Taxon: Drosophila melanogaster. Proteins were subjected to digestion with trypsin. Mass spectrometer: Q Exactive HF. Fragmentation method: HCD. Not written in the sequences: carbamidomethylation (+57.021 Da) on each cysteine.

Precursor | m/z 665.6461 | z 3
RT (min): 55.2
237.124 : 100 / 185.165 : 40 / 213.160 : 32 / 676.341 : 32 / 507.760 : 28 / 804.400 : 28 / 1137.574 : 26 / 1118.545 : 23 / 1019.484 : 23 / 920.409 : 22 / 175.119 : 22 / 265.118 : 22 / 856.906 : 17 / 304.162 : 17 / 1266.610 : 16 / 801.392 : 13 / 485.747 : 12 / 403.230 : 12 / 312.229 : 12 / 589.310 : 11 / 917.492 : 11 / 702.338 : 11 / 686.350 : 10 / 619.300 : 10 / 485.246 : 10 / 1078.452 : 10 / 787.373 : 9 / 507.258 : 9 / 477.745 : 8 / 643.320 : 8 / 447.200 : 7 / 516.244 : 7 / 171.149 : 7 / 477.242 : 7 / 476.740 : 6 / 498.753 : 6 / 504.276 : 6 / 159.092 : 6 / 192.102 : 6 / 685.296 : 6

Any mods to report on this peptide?
No modification to report.

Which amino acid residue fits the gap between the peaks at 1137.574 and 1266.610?
The match is glutamate (E): gap 129.036, residue mass 129.043.

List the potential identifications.
TYEPTHEGYIQSWVER 0.99

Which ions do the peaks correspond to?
{"159.09": "imm W", "175.12": "y1", "237.12": "a2", "265.12": "b2", "304.16": "y2", "403.23": "y3", "589.31": "y4", "676.34": "y5", "685.30": "int(PTHEGY)", "702.34": "y11++", "787.37": "y6-NH3", "801.39": "y13++", "804.40": "y6", "856.91": "y14-H2O++", "917.49": "y7", "1078.45": "b9", "1137.57": "y9", "1266.61": "y10"}
Further peaks fit a co-eluting peptide: VIVVDWDANATK [z=2] - b2 213.16, b3 312.23, y5 504.28, y8 920.41, y9 1019.48, y10 1118.55